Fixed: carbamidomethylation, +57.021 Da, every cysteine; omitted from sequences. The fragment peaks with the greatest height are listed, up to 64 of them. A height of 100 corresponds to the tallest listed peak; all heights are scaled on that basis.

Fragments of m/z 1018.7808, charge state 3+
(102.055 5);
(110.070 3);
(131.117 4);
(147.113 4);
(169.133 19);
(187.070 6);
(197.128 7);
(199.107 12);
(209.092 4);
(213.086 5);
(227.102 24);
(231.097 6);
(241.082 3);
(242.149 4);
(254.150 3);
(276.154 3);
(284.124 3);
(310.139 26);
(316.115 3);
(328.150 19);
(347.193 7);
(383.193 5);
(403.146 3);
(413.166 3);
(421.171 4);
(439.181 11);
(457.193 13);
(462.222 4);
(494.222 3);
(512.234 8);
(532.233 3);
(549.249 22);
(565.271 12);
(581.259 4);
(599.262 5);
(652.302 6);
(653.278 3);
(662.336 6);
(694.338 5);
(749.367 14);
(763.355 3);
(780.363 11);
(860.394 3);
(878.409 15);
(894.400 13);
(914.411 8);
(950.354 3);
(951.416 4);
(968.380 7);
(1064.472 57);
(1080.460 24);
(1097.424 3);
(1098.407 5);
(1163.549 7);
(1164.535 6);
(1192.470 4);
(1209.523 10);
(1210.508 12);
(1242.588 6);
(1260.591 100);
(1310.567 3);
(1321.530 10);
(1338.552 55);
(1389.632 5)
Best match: LQGEHSQNGEEEPETEPVGEESISDAEK - high, 99%
Mods: none | Chemical formula: C124H192N34O56 | Calculated mass: 3053.3221 Da | Precursor mass error: -0.5 ppm | Intensity explained: 85% | Cleavages seen: 19 of 27 | Precursor neutral mass: 3053.321 Da | Residues the ladder does not order: L1-Q2, G3-H5, G9-E10, P13-T15, G19-E20
Identified fragments: 102.055 is Imm-E, 110.070 is Imm-H, 147.113 is y1, 169.133 is internal-PV-CO, 187.070 is internal-GE, 197.128 is internal-PV, 199.107 is internal-EP-CO, 209.092 is internal-EP-H2O, 213.086 is internal-ET-H2O, 227.102 is internal-EP, 231.097 is internal-ET, 242.149 is b2, 254.150 is internal-PVG, 276.154 is y2, 310.139 is internal-PET-H2O, 316.115 is internal-GEE, 328.150 is internal-PET, 347.193 is y3, 383.193 is internal-EPVG, 403.146 is internal-GEES, 457.193 is internal-EPET, 462.222 is y4, 512.234 is internal-PVGEE, 549.249 is y5, 565.271 is b5, 599.262 is internal-PVGEES, 652.302 is b6, 662.336 is y6, 749.367 is y7, 780.363 is b7, 860.394 is y8-H2O, 878.409 is y8, 894.400 is b8, 914.411 is y17-H2O(2+), 1064.472 is y10, 1080.460 is b10, 1163.549 is y11, 1242.588 is y12-H2O, 1260.591 is y12, 1321.530 is b12-NH3, 1338.552 is b12, 1389.632 is y13

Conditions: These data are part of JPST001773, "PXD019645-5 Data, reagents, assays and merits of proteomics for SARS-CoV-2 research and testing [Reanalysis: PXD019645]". Enzyme: trypsin. Spectra were acquired on Orbitrap Fusion Lumos.